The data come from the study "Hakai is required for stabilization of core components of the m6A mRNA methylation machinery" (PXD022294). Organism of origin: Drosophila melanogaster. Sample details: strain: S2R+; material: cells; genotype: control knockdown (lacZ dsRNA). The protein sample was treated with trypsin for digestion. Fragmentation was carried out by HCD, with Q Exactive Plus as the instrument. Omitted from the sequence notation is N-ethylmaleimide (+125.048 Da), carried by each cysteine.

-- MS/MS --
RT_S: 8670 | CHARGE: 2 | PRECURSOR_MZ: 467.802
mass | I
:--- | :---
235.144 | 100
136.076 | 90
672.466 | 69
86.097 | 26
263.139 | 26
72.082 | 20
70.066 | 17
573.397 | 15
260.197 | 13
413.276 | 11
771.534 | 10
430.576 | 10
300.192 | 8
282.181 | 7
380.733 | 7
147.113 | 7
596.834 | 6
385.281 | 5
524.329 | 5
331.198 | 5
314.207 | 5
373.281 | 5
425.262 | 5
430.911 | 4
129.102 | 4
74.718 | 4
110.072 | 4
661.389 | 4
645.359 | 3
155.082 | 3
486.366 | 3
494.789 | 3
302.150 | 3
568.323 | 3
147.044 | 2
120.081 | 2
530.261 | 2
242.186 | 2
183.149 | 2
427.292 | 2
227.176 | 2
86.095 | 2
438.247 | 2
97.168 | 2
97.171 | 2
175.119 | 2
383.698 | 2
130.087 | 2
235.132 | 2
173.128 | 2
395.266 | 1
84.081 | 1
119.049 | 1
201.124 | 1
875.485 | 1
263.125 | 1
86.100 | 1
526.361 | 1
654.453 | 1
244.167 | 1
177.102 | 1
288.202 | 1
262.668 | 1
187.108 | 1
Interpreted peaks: a2 = 235.144; immonium Y = 136.076; y6 = 672.466; immonium L/I = 86.097; b2 = 263.139; immonium V = 72.082; y5 = 573.397; y2 = 260.197; int(VSLI) = 413.276; y7 = 771.534; int(VSL) = 300.192; int(VSL-H2O) = 282.181; y1 = 147.113; int(SLI) = 314.207; y3 = 373.281; y1-H2O = 129.102; y4 = 486.366; y2-H2O = 242.186; int(SLII) = 427.292; int(LI) = 227.176; y1-NH3 = 130.087; int(SL-CO) = 173.128; immonium K-NH3 = 84.081; int(SL) = 201.124; y6-H2O = 654.453; int(VS) = 187.108
Assignment: YVVSLIIK (99%)
Modifications: none; Chemical formula: C46H79N9O11; Theoretical neutral mass: 933.5899 Da; Intensity explained: 78%; Cleavages seen: 7 of 7; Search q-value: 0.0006; Protein: Exportin-1 (emb, Q9TVM2); Position in protein: 102-109; Protein's organism: Drosophila melanogaster; Precursor neutral mass: 933.589 Da; Order taken from the database: none
Further peaks fit a co-eluting peptide: LPGFIDVHVHLR, 3+, precursor 468.27. Ions: y1 = 175.119; y2 = 288.202; y3 = 425.262; y4 = 524.329; y5 = 661.389; y7 = 875.485